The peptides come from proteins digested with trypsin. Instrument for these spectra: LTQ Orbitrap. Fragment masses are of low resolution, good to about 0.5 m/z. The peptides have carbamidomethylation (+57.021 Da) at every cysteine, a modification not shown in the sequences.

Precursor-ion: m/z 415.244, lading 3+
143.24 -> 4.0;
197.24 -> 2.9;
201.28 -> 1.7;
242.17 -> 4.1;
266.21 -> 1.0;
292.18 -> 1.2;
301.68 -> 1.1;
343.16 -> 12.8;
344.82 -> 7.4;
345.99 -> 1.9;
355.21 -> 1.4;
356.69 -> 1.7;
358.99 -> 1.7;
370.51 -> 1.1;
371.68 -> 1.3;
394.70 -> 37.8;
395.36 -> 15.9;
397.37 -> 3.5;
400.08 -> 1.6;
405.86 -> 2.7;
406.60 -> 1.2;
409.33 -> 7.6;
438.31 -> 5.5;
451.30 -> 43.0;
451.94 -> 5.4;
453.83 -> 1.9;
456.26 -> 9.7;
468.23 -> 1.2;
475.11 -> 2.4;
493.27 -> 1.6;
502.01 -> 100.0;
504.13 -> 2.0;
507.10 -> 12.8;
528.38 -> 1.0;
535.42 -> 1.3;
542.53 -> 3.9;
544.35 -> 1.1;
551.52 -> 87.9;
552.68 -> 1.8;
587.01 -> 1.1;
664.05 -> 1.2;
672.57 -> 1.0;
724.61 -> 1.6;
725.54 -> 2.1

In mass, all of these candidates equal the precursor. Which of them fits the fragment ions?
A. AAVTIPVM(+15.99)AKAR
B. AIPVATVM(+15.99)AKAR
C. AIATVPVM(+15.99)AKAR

A

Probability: 0.99
Ions assigned: 143.24 is b2 | 242.17 is b3 | 343.16 is b4 | 394.70 is y7(2+) | 409.33 is prec-H2O(3+) | 438.31 is b5-H2O | 451.30 is y8(2+) | 456.26 is b5 | 502.01 is y9(2+) | 542.53 is y10-H2O(2+) | 551.52 is y10(2+)